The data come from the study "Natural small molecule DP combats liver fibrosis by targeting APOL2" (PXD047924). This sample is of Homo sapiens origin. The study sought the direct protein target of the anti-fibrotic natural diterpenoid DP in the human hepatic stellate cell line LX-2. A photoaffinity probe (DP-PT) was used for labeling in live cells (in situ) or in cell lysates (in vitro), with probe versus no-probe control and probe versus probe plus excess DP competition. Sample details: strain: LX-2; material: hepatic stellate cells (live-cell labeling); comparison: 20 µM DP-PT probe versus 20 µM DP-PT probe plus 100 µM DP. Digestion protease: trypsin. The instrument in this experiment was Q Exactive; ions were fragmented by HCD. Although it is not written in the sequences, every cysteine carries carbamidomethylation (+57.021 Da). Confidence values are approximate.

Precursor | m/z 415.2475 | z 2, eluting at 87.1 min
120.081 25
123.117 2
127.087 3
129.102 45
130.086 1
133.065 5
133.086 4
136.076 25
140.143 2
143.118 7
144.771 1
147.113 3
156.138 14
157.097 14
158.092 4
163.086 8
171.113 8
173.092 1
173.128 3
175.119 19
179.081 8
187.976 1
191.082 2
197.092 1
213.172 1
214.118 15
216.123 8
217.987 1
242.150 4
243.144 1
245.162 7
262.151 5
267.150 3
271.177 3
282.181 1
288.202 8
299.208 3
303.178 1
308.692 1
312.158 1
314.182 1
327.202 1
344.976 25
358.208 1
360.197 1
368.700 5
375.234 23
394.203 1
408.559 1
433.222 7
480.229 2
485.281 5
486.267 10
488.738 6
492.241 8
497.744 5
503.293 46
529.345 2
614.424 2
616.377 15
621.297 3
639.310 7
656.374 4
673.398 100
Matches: {"(carb)-LGLQSLR": "probable"}
PTMs: carbamylation on the N-terminus | Theoretical neutral mass: 828.4818 Da | Error: -1.6 ppm | Bond coverage: 6 of 6 | Species: Homo sapiens | Precursor neutral mass: 828.480 Da
Interpreted peaks: 673.398 is y6; 503.293 is y4; 129.102 is a1; 375.234 is y3; 175.119 is y1; 616.377 is y5; 214.118 is b2; 157.097 is b1; 486.267 is y4-NH3; 171.113 is int. GL; 288.202 is y2; 143.118 is int. GL-CO; 485.281 is y4-H2O; 158.092 is y1-NH3; 656.374 is y6-NH3; 242.150 is int. LQ; 299.208 is a3; 271.177 is y2-NH3; 358.208 is y3-NH3; 243.144 is y4-H2O++; 327.202 is b3; 308.692 is y5++